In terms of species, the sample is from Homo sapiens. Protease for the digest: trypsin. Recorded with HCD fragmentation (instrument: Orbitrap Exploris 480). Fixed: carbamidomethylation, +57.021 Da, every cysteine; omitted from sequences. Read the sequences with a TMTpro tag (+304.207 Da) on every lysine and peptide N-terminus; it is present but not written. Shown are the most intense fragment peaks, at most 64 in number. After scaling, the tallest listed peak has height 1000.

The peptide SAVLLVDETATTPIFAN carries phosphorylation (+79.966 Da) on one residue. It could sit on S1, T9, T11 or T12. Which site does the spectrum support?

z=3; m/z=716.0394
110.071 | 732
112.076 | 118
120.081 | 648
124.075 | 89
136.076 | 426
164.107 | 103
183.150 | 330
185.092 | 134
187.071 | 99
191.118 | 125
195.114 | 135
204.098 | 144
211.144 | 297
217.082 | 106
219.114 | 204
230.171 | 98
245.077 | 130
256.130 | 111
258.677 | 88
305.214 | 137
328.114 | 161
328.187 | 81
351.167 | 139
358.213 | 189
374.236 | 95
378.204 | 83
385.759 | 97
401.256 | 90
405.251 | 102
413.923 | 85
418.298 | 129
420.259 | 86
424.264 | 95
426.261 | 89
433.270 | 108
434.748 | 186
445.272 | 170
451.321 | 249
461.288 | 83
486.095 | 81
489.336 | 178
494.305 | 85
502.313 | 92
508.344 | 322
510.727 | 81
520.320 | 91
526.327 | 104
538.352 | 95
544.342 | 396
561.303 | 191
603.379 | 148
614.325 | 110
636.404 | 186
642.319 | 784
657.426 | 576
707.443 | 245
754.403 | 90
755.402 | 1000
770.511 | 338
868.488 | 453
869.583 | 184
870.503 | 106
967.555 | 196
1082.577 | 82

Agreement with b3 at 642.319, b4 at 755.402 and b5 at 868.488 is found for S1 but not for T9. The modification must be on S1, not on T11, to fit b3 at 642.319, b4 at 755.402 and b5 at 868.488. b3 at 642.319, b4 at 755.402 and b5 at 868.488 will fit S1 but will not fit T12. S1 is the modified position, so the peptide reads S[+79.9663]AVLLVDETATTPIFAN.

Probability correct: 0.99
Annotated peaks: 120.081 is imm F | 183.150 is int. PI-CO | 187.071 is y2-NH3 | 191.118 is int. FA-CO | 204.098 is y2 | 211.144 is int. PI | 217.082 is int. DE-CO | 219.114 is int. FA | 245.077 is int. DE | 305.214 is cleaved tag | 328.187 is int. LVD | 351.167 is y3 | 358.213 is int. PIF | 445.272 is b2-H3PO4 | 544.342 is b3-H3PO4 | 561.303 is y5 | 614.325 is a3 | 642.319 is b3 | 657.426 is b4-H3PO4 | 755.402 is b4 | 770.511 is b5-H3PO4 | 868.488 is b5 | 869.583 is b6-H3PO4 | 967.555 is b6 | 1082.577 is b7